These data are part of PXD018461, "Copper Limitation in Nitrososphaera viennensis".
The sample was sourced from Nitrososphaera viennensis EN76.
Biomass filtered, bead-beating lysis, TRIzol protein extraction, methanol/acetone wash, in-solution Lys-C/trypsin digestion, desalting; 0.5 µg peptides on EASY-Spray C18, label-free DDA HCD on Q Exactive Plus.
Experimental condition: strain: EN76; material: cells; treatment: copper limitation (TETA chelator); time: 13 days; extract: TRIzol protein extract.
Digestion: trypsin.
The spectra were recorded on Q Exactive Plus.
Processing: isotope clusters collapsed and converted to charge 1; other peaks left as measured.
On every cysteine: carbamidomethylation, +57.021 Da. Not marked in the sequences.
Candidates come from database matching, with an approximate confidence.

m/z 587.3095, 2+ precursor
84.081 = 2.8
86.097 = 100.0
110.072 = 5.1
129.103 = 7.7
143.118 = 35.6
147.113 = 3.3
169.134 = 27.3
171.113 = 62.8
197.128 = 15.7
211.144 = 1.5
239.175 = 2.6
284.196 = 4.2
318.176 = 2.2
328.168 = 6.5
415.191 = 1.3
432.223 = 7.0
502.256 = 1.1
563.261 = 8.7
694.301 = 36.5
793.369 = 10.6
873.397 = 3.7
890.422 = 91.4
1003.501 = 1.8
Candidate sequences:
  AVIPVMMNGNK - firm
Matched intensity: 98%
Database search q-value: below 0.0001
Measured neutral mass: 1172.604 Da
Marked peaks: y1 147.113, y3 318.176, y4 432.223, y5 563.261, y6 694.301, y7 793.369, y8 890.422, y9 1003.501, y9^2+ 502.256, b2 171.113, b3 284.196, y1-H2O 129.103, y4-NH3 415.191, y8-NH3 873.397, a2 143.118, internal-PV-CO 169.134, internal-PV 197.128, internal-IP 211.144, internal-PVM 328.168, immonium K-NH3 84.081, immonium L/I 86.097